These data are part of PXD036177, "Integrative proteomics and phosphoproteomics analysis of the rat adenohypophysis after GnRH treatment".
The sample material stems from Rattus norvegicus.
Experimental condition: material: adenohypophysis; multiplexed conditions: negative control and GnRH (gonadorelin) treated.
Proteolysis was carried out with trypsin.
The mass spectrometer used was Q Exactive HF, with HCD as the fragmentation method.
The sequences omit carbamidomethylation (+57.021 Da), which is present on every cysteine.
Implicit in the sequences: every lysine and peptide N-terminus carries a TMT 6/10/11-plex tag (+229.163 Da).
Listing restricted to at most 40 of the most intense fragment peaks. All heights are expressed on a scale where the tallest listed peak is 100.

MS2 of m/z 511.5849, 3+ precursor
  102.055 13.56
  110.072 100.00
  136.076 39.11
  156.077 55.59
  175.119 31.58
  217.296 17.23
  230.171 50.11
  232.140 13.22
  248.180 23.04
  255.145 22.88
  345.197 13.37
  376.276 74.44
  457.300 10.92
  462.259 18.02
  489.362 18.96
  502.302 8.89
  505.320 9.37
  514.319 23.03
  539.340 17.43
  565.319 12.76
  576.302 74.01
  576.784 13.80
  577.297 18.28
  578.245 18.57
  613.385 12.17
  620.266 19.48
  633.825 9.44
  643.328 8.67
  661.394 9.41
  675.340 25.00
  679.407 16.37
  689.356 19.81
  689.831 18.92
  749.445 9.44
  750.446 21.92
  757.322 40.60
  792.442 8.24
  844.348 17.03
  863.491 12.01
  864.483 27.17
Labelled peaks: [(110.072, "immonium H"), (156.077, "y1"), (230.171, "cleaved tag"), (462.259, "b2"), (576.302, "b3"), (757.322, "y6"), (844.348, "y7")]
Candidate: TMNISPEQPQH and a sodium ion in place of a proton (+21.982 Da), position not fixed by the fragments, 90%
Protein's organism: Rattus norvegicus